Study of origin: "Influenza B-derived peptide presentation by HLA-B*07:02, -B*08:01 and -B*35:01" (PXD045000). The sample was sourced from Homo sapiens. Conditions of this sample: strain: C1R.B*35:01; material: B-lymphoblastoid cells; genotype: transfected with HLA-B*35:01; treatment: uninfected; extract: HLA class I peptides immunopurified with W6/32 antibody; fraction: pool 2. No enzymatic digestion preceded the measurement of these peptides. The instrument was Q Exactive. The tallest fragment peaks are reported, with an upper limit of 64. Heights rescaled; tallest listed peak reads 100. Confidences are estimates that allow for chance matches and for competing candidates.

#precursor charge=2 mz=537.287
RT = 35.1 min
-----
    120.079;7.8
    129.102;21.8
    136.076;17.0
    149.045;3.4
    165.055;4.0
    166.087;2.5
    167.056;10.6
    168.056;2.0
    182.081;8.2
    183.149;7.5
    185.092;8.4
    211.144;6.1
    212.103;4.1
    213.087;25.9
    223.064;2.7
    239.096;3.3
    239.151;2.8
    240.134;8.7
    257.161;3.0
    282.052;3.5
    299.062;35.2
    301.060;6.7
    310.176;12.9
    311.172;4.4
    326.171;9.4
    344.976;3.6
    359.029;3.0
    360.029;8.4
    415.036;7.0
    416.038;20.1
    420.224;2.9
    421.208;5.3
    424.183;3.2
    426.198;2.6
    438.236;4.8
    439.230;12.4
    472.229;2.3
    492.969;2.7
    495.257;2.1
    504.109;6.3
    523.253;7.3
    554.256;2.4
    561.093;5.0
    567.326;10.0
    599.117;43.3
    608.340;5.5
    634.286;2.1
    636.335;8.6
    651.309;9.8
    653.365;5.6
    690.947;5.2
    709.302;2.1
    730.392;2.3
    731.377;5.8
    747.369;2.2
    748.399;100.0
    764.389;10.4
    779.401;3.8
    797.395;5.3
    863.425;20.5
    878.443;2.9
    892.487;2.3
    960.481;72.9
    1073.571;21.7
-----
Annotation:
mz,ion
182.081,y1+ +Y
310.176,y2+ +K
438.236,y3+ +Q
748.399,y6+ +PNV
863.425,y7+ +D
960.481,y8+ +P
211.144,b2+ +LP
326.171,b3+ +D
636.335,b6+ +PNV
764.389,b7+ +Q
892.487,b8+ +K
420.224,y3-H2O+
421.208,y3-NH3+
731.377,y6-NH3+
472.229,y8-NH3++
747.369,b7-NH3+
183.149,a2+
608.340,a6+
185.092,PD-CO internal
212.103,PN internal
213.087,PD internal
257.161,QK internal
311.172,PNV internal
424.183,PDPN internal
426.198,DPNV internal
439.230,PNVQ internal
523.253,PDPNV internal
567.326,PNVQK internal
651.309,PDPNVQ internal
136.076,immonium Y
Best match: LPDPNVQKY
Confidence in the match: 0.99
Chemical formula: C49H76N12O15 | Calculated monoisotopic mass: 1072.5553 Da | Bond coverage: 6 of 8 | Protein match: PR domain zinc finger protein 15 (PRDM15, P57071) | Location: 680-688 | Organism: Homo sapiens | Residues whose order the peaks leave open: P4-V6